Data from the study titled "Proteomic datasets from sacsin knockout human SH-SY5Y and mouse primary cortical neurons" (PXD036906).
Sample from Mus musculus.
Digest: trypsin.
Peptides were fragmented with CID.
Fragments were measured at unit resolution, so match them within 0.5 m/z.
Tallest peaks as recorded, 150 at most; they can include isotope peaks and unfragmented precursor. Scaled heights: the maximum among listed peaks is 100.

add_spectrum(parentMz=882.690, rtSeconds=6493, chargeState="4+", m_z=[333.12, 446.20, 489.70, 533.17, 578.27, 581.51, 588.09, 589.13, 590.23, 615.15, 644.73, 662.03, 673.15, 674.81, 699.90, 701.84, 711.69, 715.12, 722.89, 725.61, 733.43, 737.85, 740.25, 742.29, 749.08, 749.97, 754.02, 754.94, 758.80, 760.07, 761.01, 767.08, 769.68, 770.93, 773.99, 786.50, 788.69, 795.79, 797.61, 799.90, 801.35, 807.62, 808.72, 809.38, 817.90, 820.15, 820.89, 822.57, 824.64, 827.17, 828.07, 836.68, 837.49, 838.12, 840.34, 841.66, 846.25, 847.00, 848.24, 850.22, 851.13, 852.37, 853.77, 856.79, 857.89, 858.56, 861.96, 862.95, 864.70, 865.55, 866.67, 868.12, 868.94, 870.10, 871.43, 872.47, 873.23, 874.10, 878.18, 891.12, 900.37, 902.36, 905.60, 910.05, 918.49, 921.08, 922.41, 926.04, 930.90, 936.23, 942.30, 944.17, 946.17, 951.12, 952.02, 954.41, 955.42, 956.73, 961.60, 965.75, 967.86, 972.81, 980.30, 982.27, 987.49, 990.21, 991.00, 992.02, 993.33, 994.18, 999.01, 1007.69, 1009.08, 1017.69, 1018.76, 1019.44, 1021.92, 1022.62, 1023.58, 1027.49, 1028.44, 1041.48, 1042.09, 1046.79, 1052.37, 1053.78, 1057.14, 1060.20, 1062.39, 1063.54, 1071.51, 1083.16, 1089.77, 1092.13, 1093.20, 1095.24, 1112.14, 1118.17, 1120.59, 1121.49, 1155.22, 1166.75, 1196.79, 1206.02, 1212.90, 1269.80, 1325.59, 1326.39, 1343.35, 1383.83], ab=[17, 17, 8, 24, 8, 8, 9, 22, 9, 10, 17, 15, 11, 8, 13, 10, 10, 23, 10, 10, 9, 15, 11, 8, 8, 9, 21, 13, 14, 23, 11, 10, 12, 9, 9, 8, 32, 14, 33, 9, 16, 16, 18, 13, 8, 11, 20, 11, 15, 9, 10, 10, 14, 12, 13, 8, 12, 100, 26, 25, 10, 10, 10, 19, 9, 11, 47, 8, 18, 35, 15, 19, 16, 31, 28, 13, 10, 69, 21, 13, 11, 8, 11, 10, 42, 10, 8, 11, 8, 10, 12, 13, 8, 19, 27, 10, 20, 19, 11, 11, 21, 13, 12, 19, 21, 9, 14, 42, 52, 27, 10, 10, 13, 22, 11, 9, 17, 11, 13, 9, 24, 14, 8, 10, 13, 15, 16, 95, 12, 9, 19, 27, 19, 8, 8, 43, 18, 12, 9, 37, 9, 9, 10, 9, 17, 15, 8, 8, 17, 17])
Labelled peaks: 333.12 [y3]; 446.20 [y4]; 533.17 [y5]; 918.49 [y17^2+]; 1041.48 [y19^2+]; 1092.13 [y20^2+]; 1120.59 [y21^2+]; 847.00 [b13^2+]; 1017.69 [b17^2+]; 797.61 [b12^2+ or b5-18]
Likeliest peptide: [+229.1629]-YPVPEESQEGTFVGNVAQDFLLDTESLSAR
ID confidence: high
Formula: C153[13C]4H240N37[15N]O54
Calculated mass: 3526.7307 Da
Explained intensity: 12%
Bond coverage: 8 of 29
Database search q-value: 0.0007
Source protein: Protocadherin gamma C4 (Pcdhgc4, Q91XX0)
Position in protein: 36-65
Protein's organism: Mus musculus
Precursor neutral mass: 3526.731 Da